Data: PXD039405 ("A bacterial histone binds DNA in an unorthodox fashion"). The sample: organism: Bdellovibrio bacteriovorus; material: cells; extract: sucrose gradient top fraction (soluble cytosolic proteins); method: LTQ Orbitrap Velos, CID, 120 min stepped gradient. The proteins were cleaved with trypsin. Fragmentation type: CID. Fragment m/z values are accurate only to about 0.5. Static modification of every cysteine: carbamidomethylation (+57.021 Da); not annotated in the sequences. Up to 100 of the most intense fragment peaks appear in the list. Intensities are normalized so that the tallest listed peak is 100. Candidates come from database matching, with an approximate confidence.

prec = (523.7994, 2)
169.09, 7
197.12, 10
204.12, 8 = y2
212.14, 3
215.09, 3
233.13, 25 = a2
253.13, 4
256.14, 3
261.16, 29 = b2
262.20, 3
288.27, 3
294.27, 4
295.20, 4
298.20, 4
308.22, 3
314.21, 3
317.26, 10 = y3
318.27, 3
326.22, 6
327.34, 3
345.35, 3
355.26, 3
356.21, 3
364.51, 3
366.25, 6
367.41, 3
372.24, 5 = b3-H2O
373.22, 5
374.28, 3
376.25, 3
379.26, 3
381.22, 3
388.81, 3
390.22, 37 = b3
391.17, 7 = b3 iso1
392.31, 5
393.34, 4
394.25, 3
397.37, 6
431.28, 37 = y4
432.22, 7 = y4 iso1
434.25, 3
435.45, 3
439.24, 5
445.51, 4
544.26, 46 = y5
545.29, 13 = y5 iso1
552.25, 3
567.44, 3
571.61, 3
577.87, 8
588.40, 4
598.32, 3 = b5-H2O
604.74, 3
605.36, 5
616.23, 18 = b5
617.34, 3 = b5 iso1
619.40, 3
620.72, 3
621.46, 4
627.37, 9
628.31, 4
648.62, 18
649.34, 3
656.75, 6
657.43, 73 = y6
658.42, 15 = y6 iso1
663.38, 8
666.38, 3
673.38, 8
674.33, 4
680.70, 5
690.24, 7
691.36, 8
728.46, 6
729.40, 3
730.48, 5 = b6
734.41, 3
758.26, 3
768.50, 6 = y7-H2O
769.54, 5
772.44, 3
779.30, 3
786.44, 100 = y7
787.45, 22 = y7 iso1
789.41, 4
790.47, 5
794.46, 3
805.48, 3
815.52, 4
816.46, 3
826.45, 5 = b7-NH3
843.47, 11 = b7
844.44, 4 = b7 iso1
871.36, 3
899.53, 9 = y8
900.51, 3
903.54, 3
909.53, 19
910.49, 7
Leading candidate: M[Oxidation]LELLNIGK (very high)
Modifications: oxidation on M1; Calculated monoisotopic mass: 1045.5842 Da; Intensity explained: 60%; Bonds covered: 7 of 8; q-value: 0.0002; Observed mass: 1045.584 Da